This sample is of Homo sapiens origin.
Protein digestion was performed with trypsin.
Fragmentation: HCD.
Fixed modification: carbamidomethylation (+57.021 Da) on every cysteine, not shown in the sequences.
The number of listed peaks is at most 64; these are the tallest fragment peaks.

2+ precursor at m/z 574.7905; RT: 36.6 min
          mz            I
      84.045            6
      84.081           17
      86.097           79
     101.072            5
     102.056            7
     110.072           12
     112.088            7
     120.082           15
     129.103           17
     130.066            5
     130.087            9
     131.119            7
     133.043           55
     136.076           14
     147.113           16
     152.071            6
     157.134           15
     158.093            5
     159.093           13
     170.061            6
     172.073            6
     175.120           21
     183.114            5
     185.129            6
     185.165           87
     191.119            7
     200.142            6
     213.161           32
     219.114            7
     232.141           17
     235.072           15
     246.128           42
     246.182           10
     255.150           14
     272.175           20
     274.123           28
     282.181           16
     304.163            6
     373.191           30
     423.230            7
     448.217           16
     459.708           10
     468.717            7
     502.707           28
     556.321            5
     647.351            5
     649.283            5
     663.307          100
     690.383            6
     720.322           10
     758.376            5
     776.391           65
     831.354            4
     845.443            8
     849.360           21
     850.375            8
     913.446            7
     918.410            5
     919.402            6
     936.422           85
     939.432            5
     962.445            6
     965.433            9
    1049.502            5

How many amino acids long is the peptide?
It has 10 residues.

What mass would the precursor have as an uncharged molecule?
Computed: 1147.566 Da. Method: (m/z − 1.00728) × 2.

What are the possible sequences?
VLCLSQSEGR (firm)

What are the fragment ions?
663.307 y6 | 185.165 a2 | 936.422 y8 | 86.097 immonium L/I | 776.391 y7 | 133.043 immonium C(cam) | 246.128 internal LC-CO | 213.161 b2 | 373.191 b3 | 274.123 internal LC | 175.120 y1 | 232.141 y2 | 448.217 y4 | 459.708 y8-H2O^2 | 102.056 immonium E | 112.088 immonium R-NH3 | 468.717 y8^2 | 919.402 y8-NH3 | 84.045 immonium E-H2O | 918.410 y8-H2O | 158.093 y1-NH3 | 1049.502 y9 | 758.376 y7-H2O | 101.072 immonium Q

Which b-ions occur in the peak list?
b2 and b3.

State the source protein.
Protein RRP5 homolog (PDCD11, Q14690), residues 692 to 701.